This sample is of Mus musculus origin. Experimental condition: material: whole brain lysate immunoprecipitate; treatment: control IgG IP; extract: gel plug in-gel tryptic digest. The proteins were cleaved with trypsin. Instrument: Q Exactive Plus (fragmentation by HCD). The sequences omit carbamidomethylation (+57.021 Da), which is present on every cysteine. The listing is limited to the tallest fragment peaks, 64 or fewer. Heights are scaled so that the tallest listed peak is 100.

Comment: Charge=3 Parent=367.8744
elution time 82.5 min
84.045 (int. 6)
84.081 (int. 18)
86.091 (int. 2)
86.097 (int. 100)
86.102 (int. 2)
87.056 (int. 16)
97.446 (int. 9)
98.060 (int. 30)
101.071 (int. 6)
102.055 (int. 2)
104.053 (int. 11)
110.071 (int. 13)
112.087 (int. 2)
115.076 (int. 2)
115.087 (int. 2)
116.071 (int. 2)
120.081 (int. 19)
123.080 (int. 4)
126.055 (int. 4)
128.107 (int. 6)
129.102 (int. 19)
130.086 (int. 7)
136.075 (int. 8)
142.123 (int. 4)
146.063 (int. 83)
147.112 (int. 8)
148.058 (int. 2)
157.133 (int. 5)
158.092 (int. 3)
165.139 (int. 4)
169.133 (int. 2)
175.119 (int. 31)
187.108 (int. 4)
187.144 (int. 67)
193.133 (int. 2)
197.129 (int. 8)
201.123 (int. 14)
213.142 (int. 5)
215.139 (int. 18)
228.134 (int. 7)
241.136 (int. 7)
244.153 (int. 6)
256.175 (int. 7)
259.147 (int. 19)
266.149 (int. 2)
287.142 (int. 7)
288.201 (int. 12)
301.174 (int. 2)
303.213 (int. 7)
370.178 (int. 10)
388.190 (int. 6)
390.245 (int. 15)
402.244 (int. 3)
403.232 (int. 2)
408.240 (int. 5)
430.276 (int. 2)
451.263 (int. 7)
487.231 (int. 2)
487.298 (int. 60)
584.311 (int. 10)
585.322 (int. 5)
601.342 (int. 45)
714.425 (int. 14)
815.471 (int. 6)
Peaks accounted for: y(1) +R 175.119; y(2) +K 303.213; y(3) +S 390.245; y(4) +P 487.298; y(4)++ 244.153; y(5) +N 601.342; y(5)++ 301.174; y(6) +I 714.425; y(7) +T 815.471; y(7)++ 408.240; b(2) +(ac)-ML 287.142; b(3) +T 388.190; y(1)-NH3 158.092; y(5)-NH3 584.311; b(3)-H2O 370.178; a(1) 146.063; a(2) 259.147; internal LT-CO 187.144; internal LT-H2O 197.129; internal LT 215.139; internal IN 228.134; imm. K-NH3 84.081; imm. L/I 86.097; imm. N 87.056; imm. M 104.053; imm. R-NH3 112.087
Peptide call: (ac)-MLTINPSKR (0.80)